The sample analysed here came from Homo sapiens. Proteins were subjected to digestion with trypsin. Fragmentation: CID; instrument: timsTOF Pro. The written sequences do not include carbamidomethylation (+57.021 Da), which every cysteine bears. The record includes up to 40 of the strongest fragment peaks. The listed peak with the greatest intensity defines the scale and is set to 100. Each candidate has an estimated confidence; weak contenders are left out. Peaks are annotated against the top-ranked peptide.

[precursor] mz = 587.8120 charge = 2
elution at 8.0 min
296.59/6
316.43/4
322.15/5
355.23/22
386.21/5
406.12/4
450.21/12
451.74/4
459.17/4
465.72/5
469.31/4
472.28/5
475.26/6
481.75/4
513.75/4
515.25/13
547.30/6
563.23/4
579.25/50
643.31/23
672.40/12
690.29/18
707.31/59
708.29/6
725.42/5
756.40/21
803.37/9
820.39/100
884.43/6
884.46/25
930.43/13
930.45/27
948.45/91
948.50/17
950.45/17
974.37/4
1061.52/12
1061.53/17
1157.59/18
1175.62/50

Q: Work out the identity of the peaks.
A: {"322.15": "y2+", "355.23": "b3+", "386.21": "y3-CH4SO+", "450.21": "y3+", "465.72": "y7-H2O++", "515.25": "y4-CH4SO+", "579.25": "y4+", "643.31": "y5-CH4SO+", "690.29": "y5-NH3+", "707.31": "y5+", "725.42": "b6+", "756.40": "y6-CH4SO+", "803.37": "y6-NH3+", "820.39": "y6+", "884.46": "y7-CH4SO+", "930.45": "y7-H2O+", "948.45": "y7+", "1061.53": "y8+"}

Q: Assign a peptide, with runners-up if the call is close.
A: LLQLQEQM[Oxidation]R
Estimated confidence: confident, 99%
Alternatives: none